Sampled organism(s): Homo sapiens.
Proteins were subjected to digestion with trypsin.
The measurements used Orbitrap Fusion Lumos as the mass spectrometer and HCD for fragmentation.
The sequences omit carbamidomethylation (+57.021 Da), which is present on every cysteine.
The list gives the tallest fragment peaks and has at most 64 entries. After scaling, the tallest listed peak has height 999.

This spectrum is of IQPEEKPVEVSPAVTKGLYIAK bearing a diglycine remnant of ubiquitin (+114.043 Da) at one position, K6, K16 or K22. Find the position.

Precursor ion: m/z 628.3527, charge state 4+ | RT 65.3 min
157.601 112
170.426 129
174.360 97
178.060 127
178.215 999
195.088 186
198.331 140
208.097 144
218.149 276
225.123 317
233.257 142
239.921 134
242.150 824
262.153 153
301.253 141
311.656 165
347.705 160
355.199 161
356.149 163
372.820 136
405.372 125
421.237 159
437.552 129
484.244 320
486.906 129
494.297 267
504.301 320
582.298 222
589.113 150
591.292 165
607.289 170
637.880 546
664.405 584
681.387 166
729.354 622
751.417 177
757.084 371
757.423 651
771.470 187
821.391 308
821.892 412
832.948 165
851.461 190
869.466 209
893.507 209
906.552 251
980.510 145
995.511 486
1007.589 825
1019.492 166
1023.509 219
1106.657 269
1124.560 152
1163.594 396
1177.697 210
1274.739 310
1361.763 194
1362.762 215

The modification is located at K16, i.e. IQPEEKPVEVSPAVTK(gg)GLYIAK. y2 at 218.149, y4 at 494.297 and y6 at 664.405 can be matched with the modification on K16, but not with it on K22. K16 fits y8²⁺ at 504.301, y11²⁺ at 637.880 and y8 at 1007.589; the alternative, K6, fails to.

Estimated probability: 99%
Marked peaks: 1007.589 y8, 242.150 b2, 757.423 y20³⁺+i, 664.405 y6, 637.880 y11²⁺, 757.084 y20³⁺, 504.301 y8²⁺, 225.123 b2-NH3, 1274.739 y11, 218.149 y2, 1106.657 y9, 494.297 y4, 906.552 y7, 1362.762 y12+i, 1177.697 y10, 893.507 y16²⁺, 1361.763 y12, 681.387 y12²⁺, 355.199 internal EKP